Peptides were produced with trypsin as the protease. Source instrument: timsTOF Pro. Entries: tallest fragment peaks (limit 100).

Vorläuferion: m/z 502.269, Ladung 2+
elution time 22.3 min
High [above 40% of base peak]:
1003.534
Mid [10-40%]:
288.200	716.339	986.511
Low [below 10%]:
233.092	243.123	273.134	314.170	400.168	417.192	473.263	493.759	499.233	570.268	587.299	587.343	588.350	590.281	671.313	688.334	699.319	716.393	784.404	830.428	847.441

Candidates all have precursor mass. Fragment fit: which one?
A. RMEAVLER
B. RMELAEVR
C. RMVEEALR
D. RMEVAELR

Answer: D
Match counts for b and y ions: 5 for A, 4 for B, 4 for C and 7 for D.

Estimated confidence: almost certain
Peak identities: y2 288.20 | y5 587.34 | y6 716.39 | y7 847.44 | b3 417.19 | b5 587.30 | b6 716.34 | b3-NH3 400.17 | b4-NH3 499.23 | b5-NH3 570.27 | b6-NH3 699.32 | parent-NH3++ 493.76 | parent 1003.53 | int(AEL) 314.17